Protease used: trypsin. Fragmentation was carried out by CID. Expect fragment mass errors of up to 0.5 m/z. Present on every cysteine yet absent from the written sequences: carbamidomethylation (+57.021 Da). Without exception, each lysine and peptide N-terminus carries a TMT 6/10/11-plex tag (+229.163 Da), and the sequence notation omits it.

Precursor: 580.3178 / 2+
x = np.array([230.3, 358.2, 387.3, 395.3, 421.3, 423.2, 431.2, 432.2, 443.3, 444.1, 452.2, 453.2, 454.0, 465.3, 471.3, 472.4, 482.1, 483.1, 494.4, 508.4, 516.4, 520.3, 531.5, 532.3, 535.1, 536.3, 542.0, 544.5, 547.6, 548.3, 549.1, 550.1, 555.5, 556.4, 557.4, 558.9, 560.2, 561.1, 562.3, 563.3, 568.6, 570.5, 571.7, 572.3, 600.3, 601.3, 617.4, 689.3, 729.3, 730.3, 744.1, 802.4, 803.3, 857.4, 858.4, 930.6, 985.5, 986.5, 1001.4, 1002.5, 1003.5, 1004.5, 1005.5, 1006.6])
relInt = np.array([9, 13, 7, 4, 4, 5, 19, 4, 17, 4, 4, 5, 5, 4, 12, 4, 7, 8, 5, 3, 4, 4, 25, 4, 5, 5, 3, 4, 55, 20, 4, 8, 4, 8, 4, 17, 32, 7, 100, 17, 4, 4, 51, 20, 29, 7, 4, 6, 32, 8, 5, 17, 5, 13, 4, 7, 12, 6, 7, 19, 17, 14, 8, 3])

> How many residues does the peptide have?
It has 7 residues.

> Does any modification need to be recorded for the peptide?
No, nothing to report.

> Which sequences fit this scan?
1. QLEEQQR 99%

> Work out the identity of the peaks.
b1+: 358.2
y3+: 431.2
y3+ M+1: 432.2
a2+: 443.3
b2-H2O+: 453.2
b2+: 471.3
b2+ M+1: 472.4
y4+: 560.2
y4+ M+1: 561.1
prec-H2O++: 571.7
a3+: 572.3
b3+: 600.3
b3+ M+1: 601.3
y5+: 689.3
b4+: 729.3
b4+ M+1: 730.3
y6+: 802.4
y6+ M+1: 803.3
b5+: 857.4
b5+ M+1: 858.4
b6+: 985.5
b6+ M+1: 986.5

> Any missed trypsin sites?
Zero.

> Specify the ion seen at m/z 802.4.
m/z 802.4 is y6+: the last 6 residues (LEEQQR), charge 1+.